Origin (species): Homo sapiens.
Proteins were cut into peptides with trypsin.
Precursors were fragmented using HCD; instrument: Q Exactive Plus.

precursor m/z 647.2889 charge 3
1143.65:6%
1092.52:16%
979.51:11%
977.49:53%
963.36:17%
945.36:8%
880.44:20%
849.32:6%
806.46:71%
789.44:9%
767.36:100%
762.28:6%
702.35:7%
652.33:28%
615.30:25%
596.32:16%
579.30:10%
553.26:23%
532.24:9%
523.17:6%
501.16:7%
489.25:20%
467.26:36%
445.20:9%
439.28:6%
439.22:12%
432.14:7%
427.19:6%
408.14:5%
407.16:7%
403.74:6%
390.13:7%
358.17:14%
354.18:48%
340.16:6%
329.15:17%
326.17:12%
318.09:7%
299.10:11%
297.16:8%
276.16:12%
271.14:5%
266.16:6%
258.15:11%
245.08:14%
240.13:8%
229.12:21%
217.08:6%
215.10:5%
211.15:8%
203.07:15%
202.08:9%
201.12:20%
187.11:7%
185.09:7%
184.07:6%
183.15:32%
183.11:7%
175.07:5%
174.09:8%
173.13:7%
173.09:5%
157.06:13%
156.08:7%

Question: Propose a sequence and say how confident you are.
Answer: GGSDDSSK[GG]DPIDVNYEK
Conf.: firm

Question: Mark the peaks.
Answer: 174.09 a3 | 184.07 b3-18 | 202.08 b3 | 258.15 y2-18 | 276.16 y2 | 299.10 b4-18 | 318.09 int. SDD | 326.17 int. DPI | 329.15 int. DVN | 427.19 int. SK[GG]D-18 | 432.14 b5 | 439.22 y3 | 445.20 int. SK[GG]D | 489.25 y8^2+ | 501.16 b6-18 | 532.24 int. DSSK[GG] | 553.26 y4 | 652.33 y5 | 702.35 y11-18^2+ | 767.36 y6 | 880.44 y7 | 945.36 b9-18 | 963.36 b9 | 977.49 y8 | 1092.52 y9

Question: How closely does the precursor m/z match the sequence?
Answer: A theoretical m/z of 647.2887 puts the error at +0.3 ppm.

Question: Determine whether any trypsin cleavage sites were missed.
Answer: Missed cleavages: none.

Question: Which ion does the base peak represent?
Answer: The peak at m/z 767.36 is y6: the last 6 residues (DVNYEK), charge 1+.

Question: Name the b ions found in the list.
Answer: b3, b5 and b9.